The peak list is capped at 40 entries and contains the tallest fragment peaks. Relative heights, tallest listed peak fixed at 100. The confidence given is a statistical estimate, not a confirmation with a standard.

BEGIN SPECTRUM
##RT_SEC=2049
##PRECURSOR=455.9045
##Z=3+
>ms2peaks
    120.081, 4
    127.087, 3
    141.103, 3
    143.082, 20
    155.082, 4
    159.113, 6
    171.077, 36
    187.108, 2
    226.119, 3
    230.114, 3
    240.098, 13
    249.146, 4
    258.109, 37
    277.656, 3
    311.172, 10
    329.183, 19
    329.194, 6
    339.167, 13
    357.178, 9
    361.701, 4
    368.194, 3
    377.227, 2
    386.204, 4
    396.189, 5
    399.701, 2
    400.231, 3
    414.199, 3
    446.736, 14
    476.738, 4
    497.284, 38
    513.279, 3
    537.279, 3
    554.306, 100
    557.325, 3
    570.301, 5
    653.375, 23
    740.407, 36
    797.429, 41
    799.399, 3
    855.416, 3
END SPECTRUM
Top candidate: GGISVPGPMGPSGPR, 0.85 or another sequence or form, 0.15
Modifications: none; Theoretical neutral mass: 1364.6871 Da; Error: +3.4 ppm; Matched intensity: 4%; Bond coverage: 6 of 14; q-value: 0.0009; Cleavage: one end was not made by the enzyme; Order taken from the database: G1-V5, P8-M9, P11-S12, G13-R15
Explained peaks: y3+ = 329.19, y8++ = 399.70, y10++ = 476.74, y5+ = 513.28, y6+ = 570.30, y9+ = 855.42

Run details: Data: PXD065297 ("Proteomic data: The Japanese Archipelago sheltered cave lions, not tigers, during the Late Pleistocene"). Conditions of this sample: organism: Panthera tigris; material: bone; setting: modern museum specimen; extract: ammonium bicarbonate extraction, trypsin digestion. The proteins had been digested by trypsin. The instrument was Orbitrap Exploris 480, and the fragmentation method was HCD.